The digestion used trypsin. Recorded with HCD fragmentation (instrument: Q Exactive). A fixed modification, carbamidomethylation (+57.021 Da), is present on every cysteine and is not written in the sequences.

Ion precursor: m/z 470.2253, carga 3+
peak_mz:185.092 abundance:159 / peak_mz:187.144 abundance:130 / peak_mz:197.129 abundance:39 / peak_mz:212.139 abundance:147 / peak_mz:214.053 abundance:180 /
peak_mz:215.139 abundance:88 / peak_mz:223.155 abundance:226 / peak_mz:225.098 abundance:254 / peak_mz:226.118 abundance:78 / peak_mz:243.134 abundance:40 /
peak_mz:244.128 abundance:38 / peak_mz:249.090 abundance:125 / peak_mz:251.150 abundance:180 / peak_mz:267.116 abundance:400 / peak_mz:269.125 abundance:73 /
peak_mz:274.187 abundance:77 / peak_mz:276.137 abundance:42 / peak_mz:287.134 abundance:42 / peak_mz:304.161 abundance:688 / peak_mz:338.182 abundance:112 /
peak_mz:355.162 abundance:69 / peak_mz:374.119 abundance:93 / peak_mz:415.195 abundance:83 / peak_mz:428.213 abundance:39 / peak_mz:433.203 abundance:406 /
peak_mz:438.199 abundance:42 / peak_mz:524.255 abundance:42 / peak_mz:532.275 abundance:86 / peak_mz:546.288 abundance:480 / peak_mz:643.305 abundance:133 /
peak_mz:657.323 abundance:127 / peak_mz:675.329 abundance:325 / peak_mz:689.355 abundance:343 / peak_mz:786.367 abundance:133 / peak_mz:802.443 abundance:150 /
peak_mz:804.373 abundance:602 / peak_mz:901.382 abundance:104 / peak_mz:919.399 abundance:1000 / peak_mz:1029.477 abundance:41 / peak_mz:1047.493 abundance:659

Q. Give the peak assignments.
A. 304.161 -> y2 +ER | 433.203 -> y3 +E | 546.288 -> y4 +L | 675.329 -> y5 +E | 804.373 -> y6 +E | 919.399 -> y7 +D | 1047.493 -> y8 +K | 524.255 -> y8^2+ | 215.139 -> b2 +IT | 287.134 -> y2-17 | 415.195 -> y3-18 | 657.323 -> y5-18 | 786.367 -> y6-18 | 901.382 -> y7-18 | 1029.477 -> y8-18 | 197.129 -> b2-18 | 187.144 -> a2 | 243.134 -> int(EL) | 244.128 -> int(KD) | 249.090 -> int(TM(ox)) | 276.137 -> int(M(ox)K) | 374.119 -> int(DEE)

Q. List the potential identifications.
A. ITM(ox)KDEELEER
Estimated confidence: firm, 99%
Alternative assignments: none

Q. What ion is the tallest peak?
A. m/z 919.399 is y7: the last 7 residues (DEELEER), charge 1+.

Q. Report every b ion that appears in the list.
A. b2.

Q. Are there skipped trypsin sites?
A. missed=1; after K4.

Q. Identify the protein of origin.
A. Uncharacterized protein (LMXM_22_0730, E9AVQ7), residues 128 to 138.